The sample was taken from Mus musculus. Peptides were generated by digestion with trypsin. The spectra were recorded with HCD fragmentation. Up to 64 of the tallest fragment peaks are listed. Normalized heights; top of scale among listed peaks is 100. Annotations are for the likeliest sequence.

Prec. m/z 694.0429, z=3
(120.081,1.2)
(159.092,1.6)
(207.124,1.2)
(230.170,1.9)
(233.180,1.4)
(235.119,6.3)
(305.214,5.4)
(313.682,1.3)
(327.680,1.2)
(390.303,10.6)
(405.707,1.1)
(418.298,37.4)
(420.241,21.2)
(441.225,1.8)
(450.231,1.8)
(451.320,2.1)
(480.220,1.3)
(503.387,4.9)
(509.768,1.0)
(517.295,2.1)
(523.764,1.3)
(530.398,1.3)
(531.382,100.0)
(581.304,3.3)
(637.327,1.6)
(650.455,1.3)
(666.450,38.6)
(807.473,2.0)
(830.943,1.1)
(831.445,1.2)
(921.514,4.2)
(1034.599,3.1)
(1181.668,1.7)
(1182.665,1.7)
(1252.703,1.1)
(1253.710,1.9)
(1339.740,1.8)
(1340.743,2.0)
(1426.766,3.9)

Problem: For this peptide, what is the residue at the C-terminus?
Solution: Arginine, R.

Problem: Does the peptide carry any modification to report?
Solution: Yes, the peptide has a TMTpro tag on the N-terminus.

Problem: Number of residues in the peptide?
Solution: The peptide has 16 residues.

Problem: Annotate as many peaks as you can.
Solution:
  120.081 Imm-F
  305.214 intact tag
  327.680 b3++
  405.707 b5-H2O++
  420.241 b1+
  441.225 b6-H2O++
  450.231 b6++
  517.295 b2+
  523.764 b7++
  581.304 y5+
  637.327 b9++
  807.473 y7+
  830.943 y15++
  831.445 y15++ iso1
  921.514 y8+
  1034.599 y9+
  1181.668 y10+
  1182.665 y10+ iso1
  1252.703 y11+
  1339.740 y12+
  1340.743 y12+ iso1
  1426.766 y13+

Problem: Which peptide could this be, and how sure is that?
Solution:
1) [TMTpro]-DPHSSAFLNLIGYVSR, almost certain, 99%

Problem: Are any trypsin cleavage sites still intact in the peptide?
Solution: No missed sites.

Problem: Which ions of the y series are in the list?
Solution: y5, y7, y8, y9, y10, y11, y12, y13 and y15.

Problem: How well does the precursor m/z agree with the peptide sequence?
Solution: Theory gives m/z 694.0431; the error is then -0.2 ppm.

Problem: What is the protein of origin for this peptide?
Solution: Biliverdin reductase A (Blvra, Q9CY64), residues 29 to 44.